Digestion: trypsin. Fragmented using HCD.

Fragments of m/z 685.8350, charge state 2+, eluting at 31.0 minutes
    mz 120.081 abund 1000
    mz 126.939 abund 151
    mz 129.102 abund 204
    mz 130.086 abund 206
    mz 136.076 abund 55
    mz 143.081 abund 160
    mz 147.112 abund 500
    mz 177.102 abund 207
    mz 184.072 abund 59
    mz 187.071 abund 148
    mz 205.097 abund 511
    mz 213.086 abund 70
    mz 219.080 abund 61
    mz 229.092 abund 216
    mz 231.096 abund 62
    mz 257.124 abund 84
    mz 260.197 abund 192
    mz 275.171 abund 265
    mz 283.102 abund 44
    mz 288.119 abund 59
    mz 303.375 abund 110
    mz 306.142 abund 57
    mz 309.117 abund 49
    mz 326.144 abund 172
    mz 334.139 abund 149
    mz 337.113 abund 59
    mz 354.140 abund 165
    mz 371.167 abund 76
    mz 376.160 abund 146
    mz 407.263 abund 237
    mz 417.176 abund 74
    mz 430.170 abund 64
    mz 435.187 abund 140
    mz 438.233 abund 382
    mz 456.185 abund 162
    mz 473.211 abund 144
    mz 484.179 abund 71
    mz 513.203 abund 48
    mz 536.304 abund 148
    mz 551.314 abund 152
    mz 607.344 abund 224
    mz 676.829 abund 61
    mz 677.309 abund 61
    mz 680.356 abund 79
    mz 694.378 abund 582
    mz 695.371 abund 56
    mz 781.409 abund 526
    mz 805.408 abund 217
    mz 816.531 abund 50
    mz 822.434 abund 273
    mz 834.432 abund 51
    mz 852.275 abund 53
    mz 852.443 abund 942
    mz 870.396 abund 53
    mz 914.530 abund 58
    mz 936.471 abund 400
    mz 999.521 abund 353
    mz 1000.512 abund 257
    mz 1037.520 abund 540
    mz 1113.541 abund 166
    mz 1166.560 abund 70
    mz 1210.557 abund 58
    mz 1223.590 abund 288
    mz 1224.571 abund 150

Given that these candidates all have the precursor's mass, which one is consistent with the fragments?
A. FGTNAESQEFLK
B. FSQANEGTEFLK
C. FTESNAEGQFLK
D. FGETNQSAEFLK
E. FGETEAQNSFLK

FGETNQSAEFLK, choice D. Counting the matched b and y ions gives 9 for A, 7 for B, 5 for C, 14 for D and 11 for E.

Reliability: high
Ions assigned:
| m/z | ion |
|---|---|
| 120.081 | imm(F) |
| 129.102 | y1-H2O |
| 130.086 | y1-NH3 |
| 147.112 | y1 |
| 177.102 | a2 |
| 187.071 | int GE |
| 205.097 | b2 |
| 213.086 | int ET-H2O |
| 231.096 | int ET |
| 260.197 | y2 |
| 288.119 | int GET |
| 306.142 | a3 |
| 334.139 | b3 |
| 407.263 | y3 |
| 417.176 | b4-H2O |
| 435.187 | b4 |
| 536.304 | y4 |
| 607.344 | y5 |
| 676.829 | precursor-H2O 2+ |
| 677.309 | precursor-NH3 2+ |
| 694.378 | y6 |
| 805.408 | y7-NH3 |
| 822.434 | y7 |
| 936.471 | y8 |
| 1037.520 | y9 |
| 1166.560 | y10 |
| 1223.590 | y11 |